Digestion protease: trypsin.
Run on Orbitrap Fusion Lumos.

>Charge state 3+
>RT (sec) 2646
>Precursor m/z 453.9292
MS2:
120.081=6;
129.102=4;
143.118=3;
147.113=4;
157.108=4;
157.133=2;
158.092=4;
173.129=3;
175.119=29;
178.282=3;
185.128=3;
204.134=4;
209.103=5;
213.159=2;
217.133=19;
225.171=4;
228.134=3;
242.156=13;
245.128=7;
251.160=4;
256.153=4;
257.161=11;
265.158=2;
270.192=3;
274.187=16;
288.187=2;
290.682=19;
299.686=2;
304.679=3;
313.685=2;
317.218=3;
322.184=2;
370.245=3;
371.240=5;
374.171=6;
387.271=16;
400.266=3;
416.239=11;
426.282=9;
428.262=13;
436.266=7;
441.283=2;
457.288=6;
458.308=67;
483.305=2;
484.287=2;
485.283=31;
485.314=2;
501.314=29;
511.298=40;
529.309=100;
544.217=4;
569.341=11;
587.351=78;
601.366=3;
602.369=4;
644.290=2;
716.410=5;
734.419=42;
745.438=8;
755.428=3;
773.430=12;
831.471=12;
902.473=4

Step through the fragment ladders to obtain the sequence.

From precursor m/z 453.9292 and charge 3+, the neutral mass comes to 1358.766 Da.

y series from the C-terminal end, starting value H2O + H+ (19.018):
y1 175.119: +156.101 = R
y2 274.187: +99.068 = V
y3 387.271: +113.084 = L/I
y4 458.308: +71.037 = A
y5 587.351: +129.043 = E
y6 734.419: +147.068 = F
y7 831.471: +97.052 = P
Gap between the last y ion and the whole peptide (MH+): 528.30 = an open gap

b series | from N-terminus | start H+ (1.007):
b2 270.192: +269.185 = a gap that could be L/I + R
b3 371.240: +101.048 = T
b4 428.262: +57.022 = G
b5 529.309: +101.047 = T
b7 773.430: +244.121 = a gap that could be F + P, or L/I + M
b8 902.473: +129.043 = E

That gives [gap 269.185]TGTPFEALVR; these steps do not settle the rest. Read L as L or I.

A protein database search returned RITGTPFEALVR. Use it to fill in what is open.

- RI: calculated 269.185, observed 269.185
Its calculated mass is 1358.767 Da, and the precursor gives 1358.766.

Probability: 0.99
Fragment matches:
y1	175.12
y2	274.19
y3	387.27
y4	458.31
y5	587.35
y6	734.42
y7	831.47
y7^2+	416.24
b2	270.19
b3	371.24
b4	428.26
b5	529.31
b5^2+	265.16
b6^2+	313.69
b7	773.43
b8	902.47
y1-18	157.11
y1-17	158.09
y2-17	257.16
y3-17	370.25
y4-17	441.28
y5-18	569.34
y6-18	716.41
b5-18	511.30
b5-18^2+	256.15
b6-18^2+	304.68
a4	400.27
a5	501.31
a7	745.44
internal AL-28	157.13
internal AL	185.13
internal LV	213.16
internal PF-28	217.13
internal PF	245.13
internal PFE	374.17
imm. F	120.08